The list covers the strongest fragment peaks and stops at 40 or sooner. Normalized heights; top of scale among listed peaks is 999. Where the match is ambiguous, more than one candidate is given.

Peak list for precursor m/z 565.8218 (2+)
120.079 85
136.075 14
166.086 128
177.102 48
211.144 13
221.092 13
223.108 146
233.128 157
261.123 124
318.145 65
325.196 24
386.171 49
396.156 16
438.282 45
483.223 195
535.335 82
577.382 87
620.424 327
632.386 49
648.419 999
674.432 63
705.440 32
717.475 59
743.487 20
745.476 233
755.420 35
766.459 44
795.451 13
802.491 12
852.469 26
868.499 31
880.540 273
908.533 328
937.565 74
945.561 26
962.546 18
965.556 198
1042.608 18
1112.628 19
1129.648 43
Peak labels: 166.086: y1, 223.108: y2, 386.171: y3, 483.223: y4, 962.546: y8, 325.196: b3, 438.282: b4, 535.335: b5, 648.419: b6, 745.476: b7, 908.533: b8, 965.556: b9, 620.424: a6, 717.475: a7, 880.540: a8, 937.565: a9, 211.144: internal LP, 221.092: internal YG, 233.128: internal PY-28, 261.123: internal PY, 318.145: internal PYG, 577.382: internal PRLPL, 674.432: internal PRLPLP, 120.079: F immonium, 136.075: Y immonium
Likeliest peptide: APRLPLPYGF, very strong
Modified residues: none
Chemical formula: C56H83N13O12
Error: +0.6 ppm
Share of listed intensity explained: 90%
Cleavages seen: 8 of 9
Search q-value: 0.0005
Protein match: Protein phosphatase 1G (PPM1G, O15355)
Residues: 20-29
Observed mass: 1129.629 Da
Order not shown by the fragments: A1-P2

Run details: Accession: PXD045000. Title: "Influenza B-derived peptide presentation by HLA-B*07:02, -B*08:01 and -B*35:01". The sample derives from Homo sapiens. Sample details: strain: C1R.B*07:02; material: B-lymphoblastoid cells; genotype: transfected with HLA-B*07:02; treatment: uninfected; extract: HLA class I peptides immunopurified with W6/32 antibody; fraction: pool 3. Data were acquired on peptides that had not been treated with a protease. Note that the instrument was Q Exactive.